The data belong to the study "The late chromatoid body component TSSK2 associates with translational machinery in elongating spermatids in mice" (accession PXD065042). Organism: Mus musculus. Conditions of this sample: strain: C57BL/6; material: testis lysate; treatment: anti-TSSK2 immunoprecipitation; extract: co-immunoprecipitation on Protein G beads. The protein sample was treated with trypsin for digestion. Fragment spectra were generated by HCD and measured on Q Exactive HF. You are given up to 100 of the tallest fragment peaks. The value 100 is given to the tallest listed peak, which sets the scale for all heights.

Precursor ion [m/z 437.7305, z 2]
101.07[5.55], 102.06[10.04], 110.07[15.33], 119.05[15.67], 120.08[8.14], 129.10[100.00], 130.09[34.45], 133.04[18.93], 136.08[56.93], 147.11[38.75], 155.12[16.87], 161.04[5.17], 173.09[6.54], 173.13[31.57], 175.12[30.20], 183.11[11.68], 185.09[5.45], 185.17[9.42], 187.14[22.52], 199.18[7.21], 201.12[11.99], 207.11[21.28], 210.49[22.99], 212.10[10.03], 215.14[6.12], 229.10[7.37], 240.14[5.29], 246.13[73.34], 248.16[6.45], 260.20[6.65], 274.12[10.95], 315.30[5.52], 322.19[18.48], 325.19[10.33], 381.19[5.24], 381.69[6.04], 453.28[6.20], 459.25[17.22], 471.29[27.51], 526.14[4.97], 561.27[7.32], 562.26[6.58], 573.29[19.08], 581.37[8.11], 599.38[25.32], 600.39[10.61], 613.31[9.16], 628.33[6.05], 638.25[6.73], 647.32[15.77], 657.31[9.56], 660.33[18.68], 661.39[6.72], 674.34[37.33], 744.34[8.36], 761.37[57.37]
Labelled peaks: 175.12 [y(1)], 322.19 [y(2)], 459.25 [y(3)], 573.29 [y(4)], 674.34 [y(5)], 761.37 [y(6)], 201.12 [b(2)], 657.31 [y(5)-NH3], 744.34 [y(6)-NH3], 183.11 [b(2)-H2O], 173.13 [a(2)], 110.07 [H immonium], 120.08 [F immonium]
Top candidate: LSTNHFR (high, 99%)
Modifications: none; Explained intensity: 28%; Bonds covered: 6 of 6; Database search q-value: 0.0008; Protein: Piwi-like protein 1 (Piwil1, Q9JMB7); Location: 115-121; Neutral mass: 873.446 Da; Stretches of unproven order: none